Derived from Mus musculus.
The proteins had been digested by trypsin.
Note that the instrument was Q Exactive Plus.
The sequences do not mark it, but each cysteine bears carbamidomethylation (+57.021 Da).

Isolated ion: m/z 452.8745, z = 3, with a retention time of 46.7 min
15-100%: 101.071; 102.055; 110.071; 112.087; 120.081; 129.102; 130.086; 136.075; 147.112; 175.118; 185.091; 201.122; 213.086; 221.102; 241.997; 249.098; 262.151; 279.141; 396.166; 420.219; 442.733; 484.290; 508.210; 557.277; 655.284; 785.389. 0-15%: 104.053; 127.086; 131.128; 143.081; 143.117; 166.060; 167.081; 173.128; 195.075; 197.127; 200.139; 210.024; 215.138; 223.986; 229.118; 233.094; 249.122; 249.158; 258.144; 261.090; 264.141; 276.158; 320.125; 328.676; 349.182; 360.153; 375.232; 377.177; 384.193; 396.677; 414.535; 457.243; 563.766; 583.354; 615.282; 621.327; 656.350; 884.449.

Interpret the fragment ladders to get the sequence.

Precursor (3+) at m/z 452.8745: neutral mass 1355.602 Da.

The y series goes from the C-terminus, and its starting value is water plus a proton (19.018):
y1 175.118: +156.100 = R
y2 262.151: +87.033 = S
y3 349.182: +87.031 = S
y4 420.219: +71.037 = A
y5 557.277: +137.058 = H
y6 656.350: +99.073 = V
y7 785.389: +129.039 = E
y8 884.449: +99.060 = V
Last y -> MH+ (whole peptide): 472.16 = a stretch of undetermined residues

Partial sequence: [472.16]VEVHASSR.

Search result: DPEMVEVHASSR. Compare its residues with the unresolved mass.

472.16 Da is DPEM, whose residues add up to 472.163.
Total: 1355.614 Da calculated, 1355.602 Da from the precursor.

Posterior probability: 90%
Marked peaks: y2 = 262.15, imm. H = 110.07, y1 = 175.12, y5 = 557.28, y4 = 420.22, a2 = 185.09, imm. E = 102.06, imm. R-NH3 = 112.09, y5²⁺ = 279.14, y7 = 785.39, y8²⁺ = 442.73, b2 = 213.09, y3 = 349.18, b2-H2O = 195.08, y10-H2O²⁺ = 563.77, y11³⁺ = 414.54, y6 = 656.35, y6²⁺ = 328.68, y7-H2O²⁺ = 384.19, imm. M = 104.05, y8 = 884.45